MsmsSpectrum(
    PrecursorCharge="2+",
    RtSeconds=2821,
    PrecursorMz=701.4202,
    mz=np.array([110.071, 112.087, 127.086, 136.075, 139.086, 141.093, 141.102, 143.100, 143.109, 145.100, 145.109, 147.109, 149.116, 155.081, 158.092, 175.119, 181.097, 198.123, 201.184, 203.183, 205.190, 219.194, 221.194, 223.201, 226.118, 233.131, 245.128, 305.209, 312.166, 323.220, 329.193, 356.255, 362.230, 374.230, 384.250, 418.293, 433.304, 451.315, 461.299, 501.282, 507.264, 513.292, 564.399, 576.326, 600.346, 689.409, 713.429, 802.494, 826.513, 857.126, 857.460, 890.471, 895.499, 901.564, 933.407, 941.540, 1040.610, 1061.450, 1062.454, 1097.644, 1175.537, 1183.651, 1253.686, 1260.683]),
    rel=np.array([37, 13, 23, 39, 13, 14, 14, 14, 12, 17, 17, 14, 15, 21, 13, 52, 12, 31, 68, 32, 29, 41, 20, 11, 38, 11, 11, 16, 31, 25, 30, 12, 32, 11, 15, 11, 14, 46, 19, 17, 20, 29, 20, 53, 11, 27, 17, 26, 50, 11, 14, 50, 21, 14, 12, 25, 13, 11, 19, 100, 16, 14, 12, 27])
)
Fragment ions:
m/z 175.119: y1 +R
m/z 329.193: y3 +PG
m/z 501.282: y5 +AT
m/z 600.346: y6 +V
m/z 713.429: y7 +L
m/z 826.513: y8 +I
m/z 941.540: y9 +D
m/z 1040.610: y10 +V
m/z 362.230: b1 +[iTRAQ8plex]-G
m/z 461.299: b2 +V
m/z 576.326: b3 +D
m/z 689.409: b4 +I
m/z 802.494: b5 +L
m/z 901.564: b6 +V
m/z 158.092: y1-NH3
m/z 312.166: y3-NH3
m/z 433.304: a2
m/z 112.087: imm(R-NH3)
Proposed peptide: [iTRAQ8plex]-GVDILVATPGR
Posterior probability: 99%
PTMs: an iTRAQ 8-plex tag on the N-terminus
Calculated mass: 1400.8294 Da
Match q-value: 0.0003
Measured neutral mass: 1400.826 Da

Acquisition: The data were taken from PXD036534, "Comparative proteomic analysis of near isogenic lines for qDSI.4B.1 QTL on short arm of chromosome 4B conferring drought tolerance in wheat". The sample was sourced from Triticum aestivum. Near-isogenic wheat lines differing at the drought tolerance QTL qDSI.4B.1 on chromosome 4BS (tolerant versus susceptible isolines) were grown under well-watered or drought stress conditions, and flag leaves were sampled 7 days after anthesis. Leaf proteomes were compared by iTRAQ 8-plex labelling to find proteins behind the tolerance, with three biological replicates. Experimental condition: strain: near-isogenic line pair qDSI.4B.1-8; material: flag leaf; time: 7 days after anthesis; fraction: 8. Protease for the digest: trypsin. The measurements were made on Q Exactive HF.